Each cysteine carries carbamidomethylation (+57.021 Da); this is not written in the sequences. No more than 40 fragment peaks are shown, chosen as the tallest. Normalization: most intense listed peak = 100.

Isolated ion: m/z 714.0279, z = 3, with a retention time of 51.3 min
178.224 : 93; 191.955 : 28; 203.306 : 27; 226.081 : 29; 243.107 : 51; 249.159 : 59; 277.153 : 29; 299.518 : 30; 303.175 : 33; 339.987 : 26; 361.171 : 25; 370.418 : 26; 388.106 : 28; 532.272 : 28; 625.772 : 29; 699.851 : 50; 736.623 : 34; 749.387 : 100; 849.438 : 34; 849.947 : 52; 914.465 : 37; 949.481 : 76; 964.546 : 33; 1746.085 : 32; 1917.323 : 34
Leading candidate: NQAESLVYQTEKFVAEQR
Match probability: 90%
Mods: none
Monoisotopic mass: 2139.0596 Da
Share of listed intensity explained: 41%
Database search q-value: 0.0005
Source protein: Chaperone protein DnaK (dnaK, A0QQC8)
Position in protein: 511-528
Protein's organism: Mycolicibacterium smegmatis
Neutral mass: 2139.062 Da
Order taken from the database: N1-Q2, A3-E4, S5-V7, Y8-K12, F13-E16, Q17-R18
Peak labels: 226.081 = b2-NH3, 243.107 = b2, 303.175 = y2, 699.851 = y11^2, 749.387 = y6, 849.438 = y14^2, 849.947 = y14^2 M+1, 949.481 = y16^2

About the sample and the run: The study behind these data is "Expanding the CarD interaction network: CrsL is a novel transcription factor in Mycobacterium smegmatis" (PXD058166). The sample was sourced from Mycolicibacterium smegmatis. Recorded for this sample: material: cells; genotype: CarD-FLAG; treatment: anhydrotetracycline induction; dose: 1 ng/mL anhydrotetracycline; time: stationary phase (24 h); medium: Middlebrook 7H9 with 0.2% glycerol and 0.05% Tween 80; extract: anti-FLAG immunoprecipitation eluate. Peptides were produced with trypsin as the protease. Fragmentation: HCD; instrument: Orbitrap Fusion Lumos.